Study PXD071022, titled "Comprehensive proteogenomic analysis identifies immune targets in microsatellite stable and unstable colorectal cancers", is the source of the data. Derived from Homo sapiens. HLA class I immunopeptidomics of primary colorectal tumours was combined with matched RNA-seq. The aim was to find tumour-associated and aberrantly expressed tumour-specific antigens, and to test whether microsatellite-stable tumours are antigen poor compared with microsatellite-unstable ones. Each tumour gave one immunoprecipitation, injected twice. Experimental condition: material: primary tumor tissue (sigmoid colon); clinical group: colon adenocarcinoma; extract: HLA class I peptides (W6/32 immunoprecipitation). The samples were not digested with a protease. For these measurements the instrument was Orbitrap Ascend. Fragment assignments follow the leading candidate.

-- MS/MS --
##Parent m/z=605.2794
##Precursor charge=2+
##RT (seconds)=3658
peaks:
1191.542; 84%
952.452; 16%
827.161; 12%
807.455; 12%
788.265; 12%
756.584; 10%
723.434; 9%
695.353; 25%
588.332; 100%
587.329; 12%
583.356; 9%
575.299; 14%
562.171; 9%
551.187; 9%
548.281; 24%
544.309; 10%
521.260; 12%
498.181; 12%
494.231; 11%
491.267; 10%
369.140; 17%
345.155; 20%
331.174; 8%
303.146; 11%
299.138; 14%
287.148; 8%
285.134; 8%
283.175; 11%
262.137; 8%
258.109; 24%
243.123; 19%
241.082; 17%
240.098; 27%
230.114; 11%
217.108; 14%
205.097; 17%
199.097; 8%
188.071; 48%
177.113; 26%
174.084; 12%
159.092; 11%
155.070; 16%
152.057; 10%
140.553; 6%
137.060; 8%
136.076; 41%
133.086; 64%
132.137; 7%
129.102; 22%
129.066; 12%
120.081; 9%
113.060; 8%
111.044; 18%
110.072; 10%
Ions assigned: imm F at 120.081; imm W at 159.092; y1+ at 205.097; a2+ at 230.114; b2-H2O+ at 240.098; b2-NH3+ at 241.082; b2+ at 258.109; y3-H2O+ at 345.155; b3-NH3+ at 369.140; y4+ at 491.267; b9-H2O++ at 494.231; b4-NH3+ at 498.181; y5+ at 548.281; y6+ at 695.353; y8+ at 952.452
Putative IDs:
1. QEQEFGKSAW (99%)
Modified residues: none; Precursor error: -1.6 ppm; Share of listed intensity explained: 25%; Bonds covered: 5 of 9; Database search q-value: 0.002; Protein: 182 kDa tankyrase-1-binding protein (TNKS1BP1, Q9C0C2)